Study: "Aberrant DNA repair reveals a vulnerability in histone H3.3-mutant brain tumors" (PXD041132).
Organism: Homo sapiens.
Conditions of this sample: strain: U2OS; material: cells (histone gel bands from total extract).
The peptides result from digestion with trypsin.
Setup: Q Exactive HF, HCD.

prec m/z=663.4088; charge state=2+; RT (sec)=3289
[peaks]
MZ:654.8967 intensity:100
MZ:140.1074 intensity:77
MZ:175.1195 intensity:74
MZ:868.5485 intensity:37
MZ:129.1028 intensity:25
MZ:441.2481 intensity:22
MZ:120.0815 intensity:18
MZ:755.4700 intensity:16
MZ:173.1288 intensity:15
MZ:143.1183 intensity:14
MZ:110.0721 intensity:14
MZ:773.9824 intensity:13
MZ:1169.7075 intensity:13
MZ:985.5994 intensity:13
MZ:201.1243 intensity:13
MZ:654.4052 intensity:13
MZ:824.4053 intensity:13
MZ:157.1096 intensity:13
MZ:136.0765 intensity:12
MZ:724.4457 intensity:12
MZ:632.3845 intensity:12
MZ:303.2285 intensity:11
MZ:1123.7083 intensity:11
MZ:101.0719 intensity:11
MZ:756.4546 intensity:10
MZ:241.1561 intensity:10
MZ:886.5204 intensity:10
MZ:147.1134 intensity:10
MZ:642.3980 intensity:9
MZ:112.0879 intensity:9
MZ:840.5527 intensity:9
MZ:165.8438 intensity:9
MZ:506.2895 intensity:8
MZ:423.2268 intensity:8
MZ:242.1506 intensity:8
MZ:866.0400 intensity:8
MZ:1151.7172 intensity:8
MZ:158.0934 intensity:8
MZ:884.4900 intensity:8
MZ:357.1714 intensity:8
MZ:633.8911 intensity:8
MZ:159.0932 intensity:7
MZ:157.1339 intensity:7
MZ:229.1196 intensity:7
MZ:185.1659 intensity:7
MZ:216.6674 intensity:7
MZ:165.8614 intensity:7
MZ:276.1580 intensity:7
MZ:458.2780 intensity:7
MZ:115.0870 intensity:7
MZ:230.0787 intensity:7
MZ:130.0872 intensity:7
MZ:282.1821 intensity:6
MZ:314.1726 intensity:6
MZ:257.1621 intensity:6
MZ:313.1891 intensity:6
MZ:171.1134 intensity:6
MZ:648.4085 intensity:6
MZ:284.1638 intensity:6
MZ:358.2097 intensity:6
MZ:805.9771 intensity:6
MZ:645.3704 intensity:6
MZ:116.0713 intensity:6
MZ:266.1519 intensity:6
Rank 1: RK[+56.0262]VMLALPSVR
ID confidence: probable, 90%
Formula: C59H108N18O14S
Theoretical neutral mass: 1324.8013 Da
Mass error: +1.3 ppm
Share of listed intensity explained: 46%
Bonds covered: 7 of 10
Species: Homo sapiens
Order not fixed by the main ion series: M4-L5, P8-V10
Identified fragments: imm(R-NH3) at 112.0879; y1-H2O at 157.1096; y1-NH3 at 158.0934; y1 at 175.1195; y2-NH3 at 257.1621; internal PSV-H2O at 266.1519; internal ALP at 282.1821; internal PSV at 284.1638; y6-NH3++ at 313.1891; y4-NH3 at 441.2481; y4 at 458.2780; y6 at 642.3980; prec-H2O++ at 654.4052; prec-NH3++ at 654.8967; b6 at 755.4700; a7 at 840.5527; b7 at 868.5485; y8 at 886.5204; y9 at 985.5994; a10 at 1123.7083; b10 at 1151.7172; y10 at 1169.7075